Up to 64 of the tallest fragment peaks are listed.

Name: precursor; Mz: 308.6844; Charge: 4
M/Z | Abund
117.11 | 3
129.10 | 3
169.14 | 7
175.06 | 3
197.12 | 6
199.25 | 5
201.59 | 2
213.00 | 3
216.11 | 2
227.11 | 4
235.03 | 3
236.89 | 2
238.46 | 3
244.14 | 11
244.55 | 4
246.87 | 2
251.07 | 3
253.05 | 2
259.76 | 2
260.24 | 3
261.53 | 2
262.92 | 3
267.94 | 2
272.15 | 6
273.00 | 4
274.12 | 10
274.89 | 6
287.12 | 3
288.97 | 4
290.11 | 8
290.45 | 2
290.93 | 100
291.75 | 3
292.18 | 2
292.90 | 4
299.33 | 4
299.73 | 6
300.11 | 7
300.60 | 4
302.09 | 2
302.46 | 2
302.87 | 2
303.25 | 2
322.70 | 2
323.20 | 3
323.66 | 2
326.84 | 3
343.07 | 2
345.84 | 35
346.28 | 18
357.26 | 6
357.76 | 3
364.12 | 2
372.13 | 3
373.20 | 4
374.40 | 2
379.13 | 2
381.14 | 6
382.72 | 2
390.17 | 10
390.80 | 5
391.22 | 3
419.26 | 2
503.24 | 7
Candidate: PVPPKPESKPR
Probability: 95%
PTMs: none
Explained intensity: 16%
Bond coverage: 4 of 10
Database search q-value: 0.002
Species: Mus musculus
Identified fragments: 175.06 = y1; 272.15 = y2; 244.14 = y4^2; 345.84 = y9^3; 197.12 = b2

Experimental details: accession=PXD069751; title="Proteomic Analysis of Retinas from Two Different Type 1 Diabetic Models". The sample originates from Mus musculus. The sample was digested using trypsin. MS instrument: Orbitrap Eclipse | fragmentation: CID. Fragment m/z values are accurate only to about 0.5.